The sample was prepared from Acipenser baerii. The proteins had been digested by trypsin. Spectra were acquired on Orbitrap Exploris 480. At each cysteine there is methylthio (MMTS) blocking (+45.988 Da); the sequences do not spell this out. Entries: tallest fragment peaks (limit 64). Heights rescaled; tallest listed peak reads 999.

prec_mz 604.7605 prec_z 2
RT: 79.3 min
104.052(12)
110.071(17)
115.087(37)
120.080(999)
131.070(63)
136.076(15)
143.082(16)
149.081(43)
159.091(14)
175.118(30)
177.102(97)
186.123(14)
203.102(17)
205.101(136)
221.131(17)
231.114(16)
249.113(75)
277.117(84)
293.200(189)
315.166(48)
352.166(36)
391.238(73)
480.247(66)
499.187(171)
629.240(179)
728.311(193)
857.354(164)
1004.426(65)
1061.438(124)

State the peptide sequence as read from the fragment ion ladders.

Converting the precursor at m/z 604.7605 (2+) to neutral mass gives 1207.506 Da.

With water plus a proton (19.018) as the starting point, the y ladder from the C-terminus reads:
y? 480.247: +461.229 = a gap, left open
y? 629.240: +148.993 = C(+45.99)
y? 728.311: +99.071 = V
y? 857.354: +129.043 = E
y? 1004.426: +147.072 = F
y? 1061.438: +57.012 = G
Step from the final y ion to the whole peptide (MH+): 147.08 = F

Stepping through the b ions from the N-terminus, beginning from a proton (1.007):
b2 205.101: +204.094 = perhaps F + G (order unknown)
b3 352.166: +147.065 = F

These singly charged ions give only part of the sequence: FGFEVC[461.229].

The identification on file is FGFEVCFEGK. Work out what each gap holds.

461.229: FEGK, 461.227 by calculation
Total: 1207.504 Da calculated, 1207.506 Da from the precursor.

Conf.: 0.99
Ions assigned: 120.080 (imm. F), 728.311 (y6), 629.240 (y5), 857.354 (y7), 205.101 (b2), 1061.438 (y9), 177.102 (a2), 277.117 (FE internal), 480.247 (y4), 1004.426 (y8), 315.166 (y3-H2O), 352.166 (b3), 186.123 (y2-H2O)